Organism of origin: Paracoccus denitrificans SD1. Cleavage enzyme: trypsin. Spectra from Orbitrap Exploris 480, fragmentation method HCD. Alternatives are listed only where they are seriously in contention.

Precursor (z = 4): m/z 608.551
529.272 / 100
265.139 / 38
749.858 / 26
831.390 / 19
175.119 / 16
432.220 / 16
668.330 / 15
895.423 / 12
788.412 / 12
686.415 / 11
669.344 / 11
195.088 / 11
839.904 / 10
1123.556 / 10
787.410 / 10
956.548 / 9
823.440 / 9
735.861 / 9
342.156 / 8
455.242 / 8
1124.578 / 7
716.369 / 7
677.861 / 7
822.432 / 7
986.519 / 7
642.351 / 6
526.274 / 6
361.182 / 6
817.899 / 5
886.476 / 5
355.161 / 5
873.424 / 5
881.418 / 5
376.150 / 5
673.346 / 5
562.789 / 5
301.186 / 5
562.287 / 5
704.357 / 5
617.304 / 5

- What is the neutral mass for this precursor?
  A neutral mass of 2430.175 Da follows from (m/z − 1.00728) × 4.

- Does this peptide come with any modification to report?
  No, nothing to report.

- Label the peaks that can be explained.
  175.119: y1 +R | 361.182: y3 +AD | 432.220: y4 +A | 529.272: y5 +P | 265.139: y5^2 | 642.351: y6 +I | 195.088: b2 +HG | 342.156: b3 +F | 455.242: b4 +L | 526.274: b5 +A | 673.346: b6 +F | 873.424: b8 +AE | 986.519: b9 +I | 1123.556: b10 +H | 562.287: b10^2 | 668.330: b12^2 +PD | 749.858: b13^2 +Y | 831.390: b14^2 +Y | 895.423: b15^2 +Q | 355.161: internal-PAAD | 376.150: internal-PDY | 562.789: b10^2 M+1

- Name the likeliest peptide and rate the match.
  HGFLAFAEIHPDYYQIPAADR, 99%

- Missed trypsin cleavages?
  There are none.

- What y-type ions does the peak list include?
  y1, y3, y4, y5 and y6.

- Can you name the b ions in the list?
  b2, b3, b4, b5, b6, b8, b9, b10, b12, b13, b14 and b15.